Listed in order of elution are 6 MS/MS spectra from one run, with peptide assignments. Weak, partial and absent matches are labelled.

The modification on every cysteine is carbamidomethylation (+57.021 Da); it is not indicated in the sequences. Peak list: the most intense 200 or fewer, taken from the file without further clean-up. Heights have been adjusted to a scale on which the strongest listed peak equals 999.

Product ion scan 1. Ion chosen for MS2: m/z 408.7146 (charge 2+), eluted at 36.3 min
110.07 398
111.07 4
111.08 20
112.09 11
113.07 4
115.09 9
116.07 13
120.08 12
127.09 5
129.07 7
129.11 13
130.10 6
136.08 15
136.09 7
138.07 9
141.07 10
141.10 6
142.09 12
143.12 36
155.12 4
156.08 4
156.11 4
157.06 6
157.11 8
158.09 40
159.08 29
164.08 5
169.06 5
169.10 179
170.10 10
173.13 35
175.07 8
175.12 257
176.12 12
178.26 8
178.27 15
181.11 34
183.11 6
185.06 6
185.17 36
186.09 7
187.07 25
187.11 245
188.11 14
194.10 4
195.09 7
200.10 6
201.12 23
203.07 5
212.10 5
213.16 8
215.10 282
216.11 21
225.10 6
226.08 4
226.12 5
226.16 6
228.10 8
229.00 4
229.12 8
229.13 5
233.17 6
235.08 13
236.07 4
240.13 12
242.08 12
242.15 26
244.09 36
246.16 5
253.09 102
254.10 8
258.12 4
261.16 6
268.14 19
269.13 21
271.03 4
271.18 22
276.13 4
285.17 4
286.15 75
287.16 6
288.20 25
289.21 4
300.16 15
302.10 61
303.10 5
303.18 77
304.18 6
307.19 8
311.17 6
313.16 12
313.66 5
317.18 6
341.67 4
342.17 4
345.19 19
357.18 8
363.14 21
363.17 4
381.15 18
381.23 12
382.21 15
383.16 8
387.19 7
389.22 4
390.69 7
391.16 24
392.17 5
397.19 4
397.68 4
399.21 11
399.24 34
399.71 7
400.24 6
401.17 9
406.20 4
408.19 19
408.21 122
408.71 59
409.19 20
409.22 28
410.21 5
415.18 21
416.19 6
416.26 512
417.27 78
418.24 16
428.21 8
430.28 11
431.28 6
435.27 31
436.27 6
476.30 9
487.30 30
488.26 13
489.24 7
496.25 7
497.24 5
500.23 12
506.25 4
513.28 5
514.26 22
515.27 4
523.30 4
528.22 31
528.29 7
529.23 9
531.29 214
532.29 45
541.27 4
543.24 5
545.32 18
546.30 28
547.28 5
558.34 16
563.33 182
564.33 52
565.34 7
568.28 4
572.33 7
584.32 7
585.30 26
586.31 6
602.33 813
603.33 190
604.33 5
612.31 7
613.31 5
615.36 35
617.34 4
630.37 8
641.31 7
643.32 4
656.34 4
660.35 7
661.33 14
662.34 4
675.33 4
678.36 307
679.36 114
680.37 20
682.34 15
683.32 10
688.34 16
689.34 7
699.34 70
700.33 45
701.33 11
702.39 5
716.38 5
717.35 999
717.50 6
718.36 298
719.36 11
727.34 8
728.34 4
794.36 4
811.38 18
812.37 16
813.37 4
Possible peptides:
- VDADLQR | high, 98%
Modified residues: none
Residues the ladder does not order: none
Fragment assignments: 112.09 is immonium R-NH3, 157.11 is y1-H2O, 158.09 is y1-NH3, 159.08 is int DA-CO, 175.12 is y1, 176.12 is y1 iso1, 187.07 is int DA, 187.11 is a2, 188.11 is a2 iso1, 201.12 is int DL-CO, 215.10 is b2, 216.11 is b2 iso1, 229.12 is int DL, 242.15 is int LQ, 285.17 is y2-H2O, 286.15 is y2-NH3, 287.16 is y2-NH3 iso1, 300.16 is int ADL, 302.10 is int DAD, 303.10 is int DAD iso1, 303.18 is y2, 304.18 is y2 iso1, 357.18 is int DLQ, 383.16 is b4-H2O, 399.24 is y3-NH3, 400.24 is y3-NH3 iso1, 401.17 is b4, 408.71 is parent++, 415.18 is int DADL, 416.26 is y3, 417.27 is y3 iso1, 428.21 is int ADLQ, 513.28 is y4-H2O, 514.26 is y4-NH3, 515.27 is y4-NH3 iso1, 531.29 is y4, 532.29 is y4 iso1, 584.32 is y5-H2O, 585.30 is y5-NH3, 586.31 is y5-NH3 iso1, 602.33 is y5, 603.33 is y5 iso1, 604.33 is y5 iso2, 699.34 is y6-H2O, 700.33 is y6-NH3, 701.33 is y6-NH3 iso1, 717.35 is y6, 718.36 is y6 iso1, 719.36 is y6 iso2

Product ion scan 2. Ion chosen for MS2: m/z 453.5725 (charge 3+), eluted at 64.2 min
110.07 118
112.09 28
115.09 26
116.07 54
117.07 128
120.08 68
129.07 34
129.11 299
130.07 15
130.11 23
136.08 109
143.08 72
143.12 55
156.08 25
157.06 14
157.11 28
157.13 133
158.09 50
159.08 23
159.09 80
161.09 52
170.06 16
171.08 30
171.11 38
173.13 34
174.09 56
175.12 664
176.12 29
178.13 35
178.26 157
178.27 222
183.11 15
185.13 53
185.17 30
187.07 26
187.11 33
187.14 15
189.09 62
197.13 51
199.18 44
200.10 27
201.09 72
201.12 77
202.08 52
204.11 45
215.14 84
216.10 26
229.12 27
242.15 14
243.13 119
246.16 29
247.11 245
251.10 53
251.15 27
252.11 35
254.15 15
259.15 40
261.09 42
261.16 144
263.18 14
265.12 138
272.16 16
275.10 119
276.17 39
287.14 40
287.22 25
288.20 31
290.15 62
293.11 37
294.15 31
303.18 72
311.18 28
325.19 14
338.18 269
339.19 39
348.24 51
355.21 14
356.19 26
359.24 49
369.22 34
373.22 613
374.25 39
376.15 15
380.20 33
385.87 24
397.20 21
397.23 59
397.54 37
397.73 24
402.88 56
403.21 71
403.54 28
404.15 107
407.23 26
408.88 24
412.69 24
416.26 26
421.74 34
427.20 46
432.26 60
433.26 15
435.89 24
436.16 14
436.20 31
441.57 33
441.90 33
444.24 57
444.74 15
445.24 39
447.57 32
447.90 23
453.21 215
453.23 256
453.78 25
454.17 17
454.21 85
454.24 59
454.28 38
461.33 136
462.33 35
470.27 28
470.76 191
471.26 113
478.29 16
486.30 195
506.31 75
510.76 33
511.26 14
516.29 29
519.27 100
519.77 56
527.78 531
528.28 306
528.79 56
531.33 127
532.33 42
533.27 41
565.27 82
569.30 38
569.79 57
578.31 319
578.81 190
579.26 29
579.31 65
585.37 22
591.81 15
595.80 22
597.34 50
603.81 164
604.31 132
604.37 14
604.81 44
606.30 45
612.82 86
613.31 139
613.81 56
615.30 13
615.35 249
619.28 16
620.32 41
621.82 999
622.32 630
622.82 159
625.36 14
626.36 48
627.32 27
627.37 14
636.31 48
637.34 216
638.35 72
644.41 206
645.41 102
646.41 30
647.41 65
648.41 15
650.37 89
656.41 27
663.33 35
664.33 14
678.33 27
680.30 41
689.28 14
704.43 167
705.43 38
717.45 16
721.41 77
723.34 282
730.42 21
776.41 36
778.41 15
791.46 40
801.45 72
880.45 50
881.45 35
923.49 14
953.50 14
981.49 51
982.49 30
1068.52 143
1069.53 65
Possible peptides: not identified

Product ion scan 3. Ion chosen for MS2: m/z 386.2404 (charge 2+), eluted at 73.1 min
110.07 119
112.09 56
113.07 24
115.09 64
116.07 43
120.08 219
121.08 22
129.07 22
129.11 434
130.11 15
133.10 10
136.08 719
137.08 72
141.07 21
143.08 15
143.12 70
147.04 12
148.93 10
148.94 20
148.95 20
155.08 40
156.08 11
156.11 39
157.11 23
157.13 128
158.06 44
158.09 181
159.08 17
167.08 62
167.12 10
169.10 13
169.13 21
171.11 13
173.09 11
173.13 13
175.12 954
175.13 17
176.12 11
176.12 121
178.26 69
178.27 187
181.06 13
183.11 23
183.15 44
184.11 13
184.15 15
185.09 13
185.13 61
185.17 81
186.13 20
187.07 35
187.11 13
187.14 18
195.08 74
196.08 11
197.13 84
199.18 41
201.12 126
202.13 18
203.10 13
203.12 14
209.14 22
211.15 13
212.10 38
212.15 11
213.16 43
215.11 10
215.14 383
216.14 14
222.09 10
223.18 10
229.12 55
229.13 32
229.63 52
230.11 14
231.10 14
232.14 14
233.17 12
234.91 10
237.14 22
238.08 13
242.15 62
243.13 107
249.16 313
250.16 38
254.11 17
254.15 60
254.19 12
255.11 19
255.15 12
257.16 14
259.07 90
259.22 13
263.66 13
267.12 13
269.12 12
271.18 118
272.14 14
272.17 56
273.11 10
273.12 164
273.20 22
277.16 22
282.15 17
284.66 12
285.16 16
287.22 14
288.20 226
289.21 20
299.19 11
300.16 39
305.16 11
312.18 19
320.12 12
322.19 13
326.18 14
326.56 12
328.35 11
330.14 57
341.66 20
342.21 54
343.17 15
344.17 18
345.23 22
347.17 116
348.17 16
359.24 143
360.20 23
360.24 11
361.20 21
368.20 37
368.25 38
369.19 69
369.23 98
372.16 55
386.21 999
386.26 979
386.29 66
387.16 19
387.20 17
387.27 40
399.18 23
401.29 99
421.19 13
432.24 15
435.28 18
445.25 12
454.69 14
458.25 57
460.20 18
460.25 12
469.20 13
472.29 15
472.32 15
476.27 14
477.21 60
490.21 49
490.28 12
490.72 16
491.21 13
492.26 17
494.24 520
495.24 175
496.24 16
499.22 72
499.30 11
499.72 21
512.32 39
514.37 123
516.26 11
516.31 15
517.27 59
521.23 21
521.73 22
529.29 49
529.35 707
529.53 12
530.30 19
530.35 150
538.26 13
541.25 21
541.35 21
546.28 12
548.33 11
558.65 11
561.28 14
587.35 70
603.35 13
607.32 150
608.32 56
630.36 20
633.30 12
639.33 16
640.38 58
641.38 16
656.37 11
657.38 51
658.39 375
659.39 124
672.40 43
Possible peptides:
- LEGIAIR | fairly high, 95%
Modified residues: none
Residues the ladder does not order: none
Fragment assignments: 112.09 is immonium R-NH3, 157.11 is y1-H2O, 158.09 is y1-NH3, 175.12 is y1, 176.12 is y1 iso1, 215.14 is a2, 216.14 is a2 iso1, 242.15 is int GIA, 243.13 is b2, 271.18 is y2-NH3, 282.15 is b3-H2O, 288.20 is y2, 289.21 is y2 iso1, 300.16 is b3, 342.21 is y3-NH3, 359.24 is y3, 360.24 is y3 iso1, 472.32 is y4, 512.32 is y5-NH3, 529.35 is y5, 530.35 is y5 iso1, 640.38 is y6-H2O, 641.38 is y6-H2O iso1, 658.39 is y6, 659.39 is y6 iso1

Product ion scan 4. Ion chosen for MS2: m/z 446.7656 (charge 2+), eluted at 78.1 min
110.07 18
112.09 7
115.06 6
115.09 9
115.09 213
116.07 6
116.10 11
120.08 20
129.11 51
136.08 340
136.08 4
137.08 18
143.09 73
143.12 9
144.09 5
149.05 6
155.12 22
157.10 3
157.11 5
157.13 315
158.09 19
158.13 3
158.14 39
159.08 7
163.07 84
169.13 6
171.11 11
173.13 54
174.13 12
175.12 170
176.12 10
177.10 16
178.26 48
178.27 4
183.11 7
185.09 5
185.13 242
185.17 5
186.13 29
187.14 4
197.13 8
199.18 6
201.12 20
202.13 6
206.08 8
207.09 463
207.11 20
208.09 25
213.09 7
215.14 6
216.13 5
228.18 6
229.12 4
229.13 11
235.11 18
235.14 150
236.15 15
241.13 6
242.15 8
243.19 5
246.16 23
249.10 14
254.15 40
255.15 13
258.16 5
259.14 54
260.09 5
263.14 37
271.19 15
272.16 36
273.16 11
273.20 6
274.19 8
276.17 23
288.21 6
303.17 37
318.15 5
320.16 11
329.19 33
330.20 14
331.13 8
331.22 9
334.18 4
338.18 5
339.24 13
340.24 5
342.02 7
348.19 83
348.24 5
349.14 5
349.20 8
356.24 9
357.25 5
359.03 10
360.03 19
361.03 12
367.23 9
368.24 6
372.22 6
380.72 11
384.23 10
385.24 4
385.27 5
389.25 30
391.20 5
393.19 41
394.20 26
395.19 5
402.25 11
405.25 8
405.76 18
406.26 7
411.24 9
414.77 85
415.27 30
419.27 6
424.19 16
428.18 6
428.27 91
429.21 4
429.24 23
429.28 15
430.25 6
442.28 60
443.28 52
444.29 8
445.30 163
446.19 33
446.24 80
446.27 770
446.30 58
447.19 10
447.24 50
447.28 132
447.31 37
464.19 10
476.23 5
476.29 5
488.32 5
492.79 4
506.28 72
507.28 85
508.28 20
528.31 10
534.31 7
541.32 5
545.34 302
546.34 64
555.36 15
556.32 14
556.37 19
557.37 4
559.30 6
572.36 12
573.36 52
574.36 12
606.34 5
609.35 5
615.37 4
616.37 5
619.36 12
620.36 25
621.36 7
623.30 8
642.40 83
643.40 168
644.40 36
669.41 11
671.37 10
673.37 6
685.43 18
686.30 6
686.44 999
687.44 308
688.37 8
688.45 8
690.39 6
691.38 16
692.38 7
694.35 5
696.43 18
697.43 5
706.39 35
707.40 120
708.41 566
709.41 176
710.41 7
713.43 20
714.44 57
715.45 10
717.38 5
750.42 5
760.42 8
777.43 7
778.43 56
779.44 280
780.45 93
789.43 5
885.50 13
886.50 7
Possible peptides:
- LAYVGITR | fairly high, 90%
Modified residues: none
Residues the ladder does not order: V4-G5
Fragment assignments: 112.09 is immonium R-NH3, 136.08 is immonium Y, 137.08 is immonium Y iso1, 157.11 is y1-H2O, 157.13 is a2, 158.09 is y1-NH3, 158.14 is a2 iso1, 175.12 is y1, 176.12 is y1 iso1, 185.13 is b2, 186.13 is b2 iso1, 254.15 is int GIT-H2O, 255.15 is int GIT-H2O iso1, 258.16 is y2-H2O, 259.14 is y2-NH3, 272.16 is int GIT, 273.16 is int GIT iso1, 276.17 is y2, 320.16 is int YVG, 334.18 is int AYV, 348.19 is b3, 349.20 is b3 iso1, 372.22 is y3-NH3, 389.25 is y3, 391.20 is int AYVG, 528.31 is y5-NH3, 545.34 is y5, 546.34 is y5 iso1, 690.39 is y6-H2O, 691.38 is y6-NH3, 692.38 is y6-NH3 iso1, 708.41 is y6, 709.41 is y6 iso1, 710.41 is y6 iso2, 779.44 is y7, 780.45 is y7 iso1

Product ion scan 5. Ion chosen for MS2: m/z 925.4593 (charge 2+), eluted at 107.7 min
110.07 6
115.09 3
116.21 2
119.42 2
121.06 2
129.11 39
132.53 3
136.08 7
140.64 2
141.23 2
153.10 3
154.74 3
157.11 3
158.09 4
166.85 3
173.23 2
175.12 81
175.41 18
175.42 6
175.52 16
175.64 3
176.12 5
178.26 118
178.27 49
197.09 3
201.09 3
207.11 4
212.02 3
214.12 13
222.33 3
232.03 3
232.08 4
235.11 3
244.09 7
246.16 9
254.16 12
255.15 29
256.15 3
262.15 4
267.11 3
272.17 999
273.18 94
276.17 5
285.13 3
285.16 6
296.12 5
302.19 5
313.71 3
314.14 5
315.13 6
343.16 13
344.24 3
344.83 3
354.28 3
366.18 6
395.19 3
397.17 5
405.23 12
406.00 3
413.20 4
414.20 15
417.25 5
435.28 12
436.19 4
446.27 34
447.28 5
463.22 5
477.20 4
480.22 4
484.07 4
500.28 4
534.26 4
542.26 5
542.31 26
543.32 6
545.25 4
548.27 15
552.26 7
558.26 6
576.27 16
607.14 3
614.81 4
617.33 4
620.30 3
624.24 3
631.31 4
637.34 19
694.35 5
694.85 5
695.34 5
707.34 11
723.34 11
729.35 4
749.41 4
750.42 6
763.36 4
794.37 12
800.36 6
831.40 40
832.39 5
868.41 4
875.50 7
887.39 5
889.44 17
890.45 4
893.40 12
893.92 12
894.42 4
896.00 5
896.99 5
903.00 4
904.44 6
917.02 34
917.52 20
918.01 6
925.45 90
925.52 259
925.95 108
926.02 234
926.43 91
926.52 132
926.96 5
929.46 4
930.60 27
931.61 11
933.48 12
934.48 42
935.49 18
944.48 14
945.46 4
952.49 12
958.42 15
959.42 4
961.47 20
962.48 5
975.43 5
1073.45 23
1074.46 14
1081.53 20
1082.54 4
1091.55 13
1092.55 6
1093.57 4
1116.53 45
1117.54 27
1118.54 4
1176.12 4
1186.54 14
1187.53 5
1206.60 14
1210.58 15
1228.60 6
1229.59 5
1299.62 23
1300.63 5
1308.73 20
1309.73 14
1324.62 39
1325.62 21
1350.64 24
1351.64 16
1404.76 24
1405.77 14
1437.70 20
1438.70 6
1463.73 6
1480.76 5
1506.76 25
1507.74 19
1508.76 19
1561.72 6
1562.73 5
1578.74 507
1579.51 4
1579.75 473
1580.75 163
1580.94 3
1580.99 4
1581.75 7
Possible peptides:
- AYLDVNREPYELDPR | medium, 65%
Fragment assignments: 136.08 is immonium Y, 157.11 is y1-H2O, 158.09 is y1-NH3, 175.12 is y1, 207.11 is a2, 214.12 is int VN, 235.11 is b2, 254.16 is y2-H2O, 255.15 is y2-NH3, 256.15 is y2-NH3 iso1, 272.17 is y2, 273.18 is y2 iso1, 463.22 is b4, 500.28 is y4, 694.35 is y11++, 694.85 is y11++ iso1, 889.44 is y7, 890.45 is y7 iso1, 933.48 is a8, 961.47 is b8, 962.48 is b8 iso1, 1350.64 is b11, 1351.64 is b11 iso1, 1463.73 is b12, 1561.72 is b13-NH3, 1578.74 is b13, 1579.75 is b13 iso1, 1580.75 is b13 iso2, 1581.75 is b13 iso3

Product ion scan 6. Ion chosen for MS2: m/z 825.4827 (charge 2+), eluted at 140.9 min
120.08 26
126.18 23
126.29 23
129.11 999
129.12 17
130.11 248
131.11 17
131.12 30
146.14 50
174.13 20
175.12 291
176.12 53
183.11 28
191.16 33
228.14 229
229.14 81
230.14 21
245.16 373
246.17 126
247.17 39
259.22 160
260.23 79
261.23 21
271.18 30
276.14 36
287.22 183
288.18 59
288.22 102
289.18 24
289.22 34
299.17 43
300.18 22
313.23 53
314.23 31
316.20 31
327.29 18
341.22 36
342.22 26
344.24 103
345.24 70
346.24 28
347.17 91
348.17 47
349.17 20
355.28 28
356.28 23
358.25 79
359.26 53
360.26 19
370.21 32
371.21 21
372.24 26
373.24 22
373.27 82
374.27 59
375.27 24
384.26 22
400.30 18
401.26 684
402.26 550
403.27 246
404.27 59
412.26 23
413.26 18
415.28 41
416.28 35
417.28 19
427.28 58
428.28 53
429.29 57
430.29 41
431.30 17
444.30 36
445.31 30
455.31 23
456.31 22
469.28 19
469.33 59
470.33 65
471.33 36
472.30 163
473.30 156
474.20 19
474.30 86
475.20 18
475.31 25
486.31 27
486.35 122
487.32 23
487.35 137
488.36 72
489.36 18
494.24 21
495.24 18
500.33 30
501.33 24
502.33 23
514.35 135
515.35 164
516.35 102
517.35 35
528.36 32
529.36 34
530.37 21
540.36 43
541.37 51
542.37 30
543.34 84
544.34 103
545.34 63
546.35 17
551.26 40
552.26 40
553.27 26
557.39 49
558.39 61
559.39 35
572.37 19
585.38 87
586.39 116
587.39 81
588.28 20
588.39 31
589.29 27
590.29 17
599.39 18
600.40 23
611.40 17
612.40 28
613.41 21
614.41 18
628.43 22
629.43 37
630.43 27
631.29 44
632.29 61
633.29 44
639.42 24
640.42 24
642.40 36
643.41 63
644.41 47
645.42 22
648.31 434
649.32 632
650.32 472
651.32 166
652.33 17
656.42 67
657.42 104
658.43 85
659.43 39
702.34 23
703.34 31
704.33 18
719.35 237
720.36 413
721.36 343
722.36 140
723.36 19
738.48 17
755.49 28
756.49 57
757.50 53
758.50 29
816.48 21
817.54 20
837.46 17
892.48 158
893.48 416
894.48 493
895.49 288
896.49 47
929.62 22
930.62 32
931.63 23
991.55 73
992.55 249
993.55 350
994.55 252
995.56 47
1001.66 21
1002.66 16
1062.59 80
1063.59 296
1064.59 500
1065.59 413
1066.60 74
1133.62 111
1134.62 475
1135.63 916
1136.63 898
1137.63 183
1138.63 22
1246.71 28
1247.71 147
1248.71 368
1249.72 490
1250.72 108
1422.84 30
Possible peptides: no reliable match

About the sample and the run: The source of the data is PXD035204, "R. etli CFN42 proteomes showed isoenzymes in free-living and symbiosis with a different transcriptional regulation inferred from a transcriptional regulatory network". The sample comes from Rhizobium etli CFN 42. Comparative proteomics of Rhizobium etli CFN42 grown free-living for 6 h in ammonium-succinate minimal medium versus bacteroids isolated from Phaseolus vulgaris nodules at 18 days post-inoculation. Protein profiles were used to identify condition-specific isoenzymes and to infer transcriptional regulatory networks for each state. Recorded for this sample: strain: CFN42; material: free-living cells; setting: free-living culture; time: 6 h growth; medium: minimal medium with ammonium chloride and succinate. The proteins were cleaved with trypsin. Spectra were recorded on LTQ using HCD fragmentation.